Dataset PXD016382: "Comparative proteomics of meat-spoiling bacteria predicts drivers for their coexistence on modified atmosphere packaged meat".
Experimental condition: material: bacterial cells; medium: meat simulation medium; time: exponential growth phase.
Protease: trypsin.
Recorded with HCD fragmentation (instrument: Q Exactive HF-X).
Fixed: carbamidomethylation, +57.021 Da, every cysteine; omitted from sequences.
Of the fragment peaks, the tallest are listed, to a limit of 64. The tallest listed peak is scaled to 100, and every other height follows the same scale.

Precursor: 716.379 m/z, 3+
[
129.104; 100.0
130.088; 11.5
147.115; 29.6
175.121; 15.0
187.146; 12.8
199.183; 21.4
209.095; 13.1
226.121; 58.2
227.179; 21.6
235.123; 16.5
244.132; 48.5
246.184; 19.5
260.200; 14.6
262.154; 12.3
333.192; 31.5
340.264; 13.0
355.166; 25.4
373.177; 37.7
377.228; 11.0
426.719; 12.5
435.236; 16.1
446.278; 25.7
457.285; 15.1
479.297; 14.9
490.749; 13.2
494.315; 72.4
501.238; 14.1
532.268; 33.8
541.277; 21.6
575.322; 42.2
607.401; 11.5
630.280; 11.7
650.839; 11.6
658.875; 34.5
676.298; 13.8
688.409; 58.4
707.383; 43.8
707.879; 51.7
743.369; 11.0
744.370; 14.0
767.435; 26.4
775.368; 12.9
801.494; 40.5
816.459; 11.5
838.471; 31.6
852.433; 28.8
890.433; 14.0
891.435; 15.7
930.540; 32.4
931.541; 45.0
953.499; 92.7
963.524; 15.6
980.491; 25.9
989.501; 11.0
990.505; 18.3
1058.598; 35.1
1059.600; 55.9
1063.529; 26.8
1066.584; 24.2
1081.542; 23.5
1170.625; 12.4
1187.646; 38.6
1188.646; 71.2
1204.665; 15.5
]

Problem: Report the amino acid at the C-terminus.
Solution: Lysine [K].

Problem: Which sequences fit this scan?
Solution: ILTHGGSADQTIDACLPHLK
Assignment confidence: 0.99

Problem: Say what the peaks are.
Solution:
* 129.104 = y1-H2O
* 130.088 = y1-NH3
* 147.115 = y1
* 199.183 = a2
* 227.179 = b2
* 260.200 = y2
* 426.719 = b9^2+
* 490.749 = b10^2+
* 494.315 = y4
* 532.268 = b11-H2O^2+
* 541.277 = b11^2+
* 607.401 = y5
* 767.435 = y6
* 838.471 = y7
* 852.433 = b9
* 953.499 = y8
* 980.491 = b10
* 1063.529 = b11-H2O
* 1066.584 = y9
* 1081.542 = b11

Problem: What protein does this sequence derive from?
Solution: PF03932 family protein CutC (cutC, A0A5F0ME39, Carnobacterium divergens), residues 150 to 169.

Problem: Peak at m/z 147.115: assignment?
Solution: The ion y1 gives the peak at m/z 147.115; it corresponds to the last residue (K), charge 1+.